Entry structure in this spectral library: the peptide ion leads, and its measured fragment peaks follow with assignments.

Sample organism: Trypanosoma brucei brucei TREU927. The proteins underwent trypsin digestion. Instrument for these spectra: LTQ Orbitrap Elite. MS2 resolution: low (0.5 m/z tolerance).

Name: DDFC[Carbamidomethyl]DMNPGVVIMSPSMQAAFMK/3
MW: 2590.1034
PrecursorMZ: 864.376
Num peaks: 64
272.18 11
425.31 13 y3
505.84 35 y9++
510.64 12
538.22 20 b4
567.22 12 y5
576.30 12
585.45 25
586.47 18
625.74 26 b11++
653.28 11 b5
671.72 25 y12++
673.48 15 b12-H2O++
682.57 59 b12++
684.56 17
748.16 51 b13++
766.35 13 b6-H2O
769.42 16
774.36 12
782.18 16
784.30 27 b6
785.80 14
789.86 13
791.67 29 b14++
798.47 19
803.15 21
804.52 15
817.11 13
836.79 11
844.01 27
845.59 19
846.56 24
849.35 17
850.67 27
854.74 14
873.59 30
874.59 17
898.38 37 b7
905.24 22
960.92 15
1010.48 100 y9
1011.46 50 y9 iso1
1012.73 19
1015.06 13
1025.39 16
1029.82 17
1035.86 12
1061.00 15
1075.82 16
1084.04 12 b20++
1085.00 18
1097.60 95 y10
1098.72 73 y10 iso1
1108.33 19
1143.65 15
1151.72 35
1152.58 14
1157.97 13
1161.22 11
1228.68 28 y11
1229.74 32 y22-H2O++
1250.46 48 b11
1251.80 23
1363.61 12 b12
How sure: 0.99

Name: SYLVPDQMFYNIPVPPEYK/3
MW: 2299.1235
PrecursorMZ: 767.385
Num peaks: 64
223.08 4
251.19 5 b2
317.21 2 y5++
364.11 22 b3
415.64 11 y7++
463.32 18 b4
464.44 5 b4 iso1
472.36 2
611.05 4
633.39 20 y5
634.55 4 y5 iso1
675.93 3
687.18 2
688.35 2
722.73 8
723.48 3
727.94 3
732.59 3 y6
736.60 44 b12++
737.53 4
738.40 5
749.53 7 y12++
754.58 3
758.01 3
782.49 2
794.60 2
803.83 3
828.60 5
829.54 100 y7
830.56 42 y7 iso1
831.62 5
834.88 7
848.76 3
851.95 2
870.16 2
896.49 8
913.85 3
919.77 82 y15++
920.62 17
931.23 2
942.56 2 y8
954.48 3
964.51 3
969.53 12
970.20 3
982.98 3
1009.59 12
1010.62 10
1020.95 2
1026.55 5
1030.11 2
1056.80 2 y9
1065.67 3
1081.66 5 b9
1108.71 3
1205.63 5
1207.75 2
1244.74 3 b10
1259.76 2
1358.78 9 b11
1359.80 5 b11 iso1
1471.83 9 b12
1472.86 11
1473.95 3
How sure: 0.99